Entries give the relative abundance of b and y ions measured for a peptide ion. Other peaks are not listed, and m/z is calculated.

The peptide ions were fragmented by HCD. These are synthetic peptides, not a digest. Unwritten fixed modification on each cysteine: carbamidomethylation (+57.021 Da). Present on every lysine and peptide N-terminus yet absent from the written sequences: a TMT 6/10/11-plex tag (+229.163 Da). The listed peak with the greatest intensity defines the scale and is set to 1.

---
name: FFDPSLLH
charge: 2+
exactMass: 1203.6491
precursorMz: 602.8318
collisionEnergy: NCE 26
MZ: [156.077, 269.161, 377.239, 382.245, 524.307, 566.330, 639.334, 823.419, 936.503, 1049.587]
intensity: [0.900, 0.240, 0.020, 0.020, 0.020, 0.580, 1.000, 0.160, 0.480, 0.760]
annotation: ["y1", "y2", "b1", "y3", "b2", "y5", "b3", "b5", "b6", "b7"]

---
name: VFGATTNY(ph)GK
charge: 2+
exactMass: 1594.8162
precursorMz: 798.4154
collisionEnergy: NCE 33
MZ: [329.239, 376.276, 433.297, 476.307, 533.328, 604.366, 676.327, 705.413, 790.370, 806.461, 891.417, 920.504, 992.465, 1063.502, 1120.524, 1220.555, 1267.592]
intensity: [1.000, 0.570, 0.200, 0.430, 0.240, 0.290, 0.140, 0.280, 0.350, 0.100, 0.240, 0.130, 0.240, 0.130, 0.360, 0.070, 0.480]
annotation: ["b1", "y1", "y2", "b2", "b3", "b4", "y3", "b5", "y4", "b6", "y5", "b7", "y6", "y7", "y8", "b9", "y9"]

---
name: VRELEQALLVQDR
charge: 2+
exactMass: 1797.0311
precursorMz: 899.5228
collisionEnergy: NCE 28
MZ: [175.119, 290.146, 329.239, 418.204, 485.340, 517.273, 584.848, 614.382, 641.390, 690.924, 735.407, 754.954, 812.467, 814.478, 856.509, 942.537, 984.568, 1055.605, 1168.689, 1184.663, 1281.773, 1313.706, 1380.841, 1623.927]
intensity: [1.000, 0.030, 0.020, 0.030, 0.070, 0.030, 0.090, 0.040, 0.120, 0.070, 0.040, 0.050, 0.210, 0.020, 0.150, 0.130, 0.020, 0.020, 0.030, 0.020, 0.020, 0.030, 0.020, 0.180]
annotation: ["y1", "y2", "b1", "y3", "b2", "y4", "b8++", "b3", "b9++", "b10++", "y12++", "b11++", "b12++", "y7", "b5", "y8", "b6", "b7", "b8", "y10", "b9", "y11", "b10", "b12"]

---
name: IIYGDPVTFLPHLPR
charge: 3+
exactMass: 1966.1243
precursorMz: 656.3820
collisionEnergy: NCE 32
MZ: [175.119, 261.661, 272.172, 310.187, 343.254, 366.729, 385.256, 440.264, 456.338, 490.787, 522.315, 588.848, 619.367, 676.423, 732.452, 791.450, 879.520, 888.503, 980.568, 987.571, 1079.636, 1088.619, 1176.689, 1235.687, 1348.771]
intensity: [0.010, 0.060, 0.090, 0.230, 0.050, 0.040, 0.060, 0.020, 0.110, 0.050, 0.060, 0.050, 0.940, 0.070, 0.150, 1.000, 0.210, 0.050, 0.380, 0.110, 0.040, 0.060, 0.020, 0.040, 0.030]
annotation: ["y1", "y4++", "y2", "y5++", "b1", "y6++", "y3", "y7++", "b2", "y8++", "y4", "y10++", "y5", "b4", "y6", "b5", "y7", "b6", "y8", "b7", "y9", "b8", "y10", "b9", "b10"]

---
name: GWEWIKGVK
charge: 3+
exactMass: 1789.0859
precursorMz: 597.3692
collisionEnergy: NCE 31
MZ: [287.192, 376.276, 445.315, 473.271, 475.344, 501.857, 532.366, 594.897, 602.314, 629.871, 658.382, 659.418, 707.916, 752.458, 788.393, 889.624, 901.477]
intensity: [0.290, 0.660, 0.560, 0.280, 0.110, 0.360, 0.750, 1.000, 0.830, 0.740, 0.210, 0.500, 0.430, 0.430, 0.400, 0.300, 0.340]
annotation: ["b1", "y1", "y4++", "b2", "y2", "y5++", "y3", "y6++", "b3", "b6++", "b7++", "y7++", "b8++", "y8++", "b4", "y4", "b5"]